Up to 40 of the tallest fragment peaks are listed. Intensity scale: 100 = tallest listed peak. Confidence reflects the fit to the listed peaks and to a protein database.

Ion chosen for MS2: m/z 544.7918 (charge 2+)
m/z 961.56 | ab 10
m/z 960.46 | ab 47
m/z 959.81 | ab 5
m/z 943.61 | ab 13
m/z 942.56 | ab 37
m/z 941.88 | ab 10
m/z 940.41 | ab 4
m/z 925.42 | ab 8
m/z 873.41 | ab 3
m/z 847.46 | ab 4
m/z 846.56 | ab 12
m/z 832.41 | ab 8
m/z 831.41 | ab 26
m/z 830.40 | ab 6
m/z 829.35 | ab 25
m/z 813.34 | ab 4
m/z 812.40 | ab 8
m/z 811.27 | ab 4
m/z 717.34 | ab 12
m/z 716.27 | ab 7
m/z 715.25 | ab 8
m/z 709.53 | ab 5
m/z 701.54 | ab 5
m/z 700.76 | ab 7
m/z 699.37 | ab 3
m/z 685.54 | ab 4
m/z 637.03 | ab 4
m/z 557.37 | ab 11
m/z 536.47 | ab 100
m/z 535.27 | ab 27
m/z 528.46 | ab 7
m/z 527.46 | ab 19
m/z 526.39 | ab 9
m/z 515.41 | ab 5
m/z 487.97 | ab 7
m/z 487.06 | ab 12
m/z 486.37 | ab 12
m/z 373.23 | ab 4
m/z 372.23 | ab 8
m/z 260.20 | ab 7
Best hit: KENC(cam)PSLLK
Probability correct: 0.99
Modified residues: carbamidomethylation on C4 | Calculated mass: 1087.5696 Da | Backbone bonds with an ion: 7 of 8 | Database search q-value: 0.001
Peak assignments: 260.20 [y2] | 372.23 [b3] | 373.23 [y3] | 557.37 [y5] | 716.27 [b6] | 717.34 [y6] | 811.27 [b7-H2O] | 812.40 [b7-NH3] | 829.35 [b7] | 830.40 [b7 iso1] | 831.41 [y7] | 832.41 [y7 iso1] | 925.42 [b8-NH3] | 942.56 [b8] | 943.61 [b8 iso1] | 960.46 [y8] | 961.56 [y8 iso1]

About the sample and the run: The sample comes from Oryza sativa. Recorded for this sample: material: undifferentiated cultured cells; extract: tryptic digest. The proteins were cleaved with trypsin. MS instrument: LTQ Orbitrap. Fragments were measured at unit resolution, so match them within 0.5 m/z.